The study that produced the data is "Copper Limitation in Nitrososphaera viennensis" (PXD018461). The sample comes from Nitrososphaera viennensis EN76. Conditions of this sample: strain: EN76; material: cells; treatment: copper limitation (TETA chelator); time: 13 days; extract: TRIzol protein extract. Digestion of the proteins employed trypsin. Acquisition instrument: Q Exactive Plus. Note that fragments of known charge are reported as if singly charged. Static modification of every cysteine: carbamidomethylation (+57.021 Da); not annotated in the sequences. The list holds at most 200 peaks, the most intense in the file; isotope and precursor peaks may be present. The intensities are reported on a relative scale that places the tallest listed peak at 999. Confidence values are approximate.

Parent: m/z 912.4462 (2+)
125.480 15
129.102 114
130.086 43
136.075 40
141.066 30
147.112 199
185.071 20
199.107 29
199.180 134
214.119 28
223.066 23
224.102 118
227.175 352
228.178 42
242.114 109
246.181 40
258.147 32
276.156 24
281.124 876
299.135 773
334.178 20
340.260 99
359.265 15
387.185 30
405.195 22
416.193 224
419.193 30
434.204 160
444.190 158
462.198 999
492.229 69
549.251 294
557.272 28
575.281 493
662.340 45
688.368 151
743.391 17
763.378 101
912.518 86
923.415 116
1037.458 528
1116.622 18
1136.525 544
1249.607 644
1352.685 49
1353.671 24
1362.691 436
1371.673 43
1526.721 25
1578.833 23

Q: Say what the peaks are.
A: [(147.11, "y1 +K"), (276.16, "y2 +E"), (405.20, "y3 +E"), (492.23, "y4 +S"), (549.25, "y5 +G"), (662.34, "y6 +L"), (763.38, "y7 +T"), (923.42, "y8 +C"), (1037.46, "y9 +N"), (1136.53, "y10 +V"), (1249.61, "y11 +L"), (1362.69, "y12 +I"), (141.07, "b1 +(+43.01)-P"), (242.11, "b2 +T"), (299.14, "b3 +G"), (462.20, "b4 +Y"), (575.28, "b5 +I"), (688.37, "b6 +L"), (129.10, "y1-H2O"), (130.09, "y1-NH3"), (258.15, "y2-H2O"), (387.19, "y3-H2O"), (224.10, "b2-H2O"), (281.12, "b3-H2O"), (444.19, "b4-H2O"), (557.27, "b5-H2O"), (214.12, "a2"), (434.20, "a4"), (199.18, "int. IL-CO"), (227.18, "int. IL"), (334.18, "int. GYI"), (136.08, "Imm-Y"), (228.18, "int. IL iso1")]

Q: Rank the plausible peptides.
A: (+43.01)-PTGYILVNCTLGSEEK 90%